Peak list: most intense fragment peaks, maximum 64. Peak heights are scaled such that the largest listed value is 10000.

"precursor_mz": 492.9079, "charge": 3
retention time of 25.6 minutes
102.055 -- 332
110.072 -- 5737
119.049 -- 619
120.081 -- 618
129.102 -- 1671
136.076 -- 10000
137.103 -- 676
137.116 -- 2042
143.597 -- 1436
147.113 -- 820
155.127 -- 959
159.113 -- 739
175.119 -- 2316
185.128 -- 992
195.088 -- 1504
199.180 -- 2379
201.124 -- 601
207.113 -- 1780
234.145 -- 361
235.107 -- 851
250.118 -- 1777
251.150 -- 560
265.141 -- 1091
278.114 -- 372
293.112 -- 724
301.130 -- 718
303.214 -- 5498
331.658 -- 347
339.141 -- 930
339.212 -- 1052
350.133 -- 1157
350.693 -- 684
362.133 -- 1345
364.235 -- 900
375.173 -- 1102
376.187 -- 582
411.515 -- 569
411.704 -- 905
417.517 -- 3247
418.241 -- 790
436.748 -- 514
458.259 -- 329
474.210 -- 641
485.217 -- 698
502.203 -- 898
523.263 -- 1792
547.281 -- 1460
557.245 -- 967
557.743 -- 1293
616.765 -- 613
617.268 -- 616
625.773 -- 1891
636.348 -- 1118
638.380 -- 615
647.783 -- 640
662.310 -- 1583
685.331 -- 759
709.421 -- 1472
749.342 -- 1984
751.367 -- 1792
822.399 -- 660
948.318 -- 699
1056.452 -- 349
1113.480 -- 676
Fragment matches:
imm. E 102.055
imm. H 110.072
imm. Y 136.076
y2-NH3²⁺ 143.597
y1 175.119
HG internal 195.088
a2 199.180
IH internal 251.150
y4-H2O²⁺ 265.141
y2 303.214
y5²⁺ 331.658
HGSG internal 339.141
b3 364.235
y6²⁺ 375.173
y11³⁺ 417.517
y3 418.241
y8²⁺ 485.217
y4 547.281
y10²⁺ 557.245
y10²⁺ isotope 557.743
y11-H2O²⁺ 616.765
y11-H2O²⁺ isotope 617.268
y11²⁺ 625.773
y5 662.310
y6 749.342
y9 1056.452
y10 1113.480
Top hit: IIHGSGYSDEDKR (tentative); IIHGSGYSDEDRK (doubtful)
The fragments do not clearly separate these candidates.
Observed mass: 1475.702 Da

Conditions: Species: Homo sapiens. Conditions of this sample: material: formalin-fixed paraffin-embedded tumor tissue; clinical group: diffuse large B-cell lymphoma; mixed: patient tumor and super-SILAC cell line standard; extract: tryptic peptides, strong anion exchange fractionation. Digestion protease: trypsin. Fragmentation: HCD.